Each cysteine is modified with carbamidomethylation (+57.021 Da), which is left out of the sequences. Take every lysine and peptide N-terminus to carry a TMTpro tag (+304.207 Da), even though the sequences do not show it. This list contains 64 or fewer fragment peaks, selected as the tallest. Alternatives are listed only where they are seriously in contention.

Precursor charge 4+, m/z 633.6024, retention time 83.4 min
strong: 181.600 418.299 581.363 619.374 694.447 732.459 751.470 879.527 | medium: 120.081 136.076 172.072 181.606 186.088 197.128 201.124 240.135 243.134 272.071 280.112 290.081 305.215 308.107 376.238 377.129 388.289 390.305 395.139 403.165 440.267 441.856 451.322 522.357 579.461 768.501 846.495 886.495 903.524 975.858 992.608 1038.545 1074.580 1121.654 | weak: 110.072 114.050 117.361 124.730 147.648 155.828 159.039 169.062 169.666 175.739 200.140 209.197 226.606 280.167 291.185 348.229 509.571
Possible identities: {"IYLGQLECFSLGNLD[Dehydrated]AK": "90%"}
Mods: dehydration on D15 | Formula: C103[13C]14H185N23[15N]4O32S | Monoisotopic mass: 2530.3751 Da | Explained intensity: 76% | Backbone bonds with an ion: 13 of 16 | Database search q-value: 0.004 | Source protein: GDP-mannose 4,6 dehydratase (Gmds, Q8K0C9) | Protein positions: 230-246 | Taxon: Mus musculus | Measured neutral mass: 2530.380 Da | Residues whose order the peaks leave open: C8-L11
Assigned peaks: b(2) (581.363), y(3) (619.374), b(1) (418.299), b(3) (694.447), b(5) (879.527), y(4) (732.459), b(4) (751.470), cleaved tag (305.215), imm. F (120.081), a(1) (390.305), y(6) (903.524), y(6)-NH3 (886.495), y(1) (451.322), b(7) (1121.654), internal-CF-CO (280.112), imm. Y (136.076), internal-GQ (186.088), internal-CFS-H2O (377.129), internal-LE (243.134), internal-CFS (395.139), internal-EC (290.081), internal-EC-H2O (272.071), y(5) (846.495), b(6) (992.608), internal-GN (172.072), internal-LEC (403.165), internal-CF (308.107), y(2) (522.357), internal-SL (201.124), internal-D[Dehydrated]A (169.062)

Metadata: Organism of origin: Mus musculus. Recorded for this sample: multiplex: pooled TMTpro-16plex channels of mixed experimental conditions. The protein sample was treated with trypsin for digestion. Peptides were fragmented with HCD and the spectra were recorded on Orbitrap Eclipse.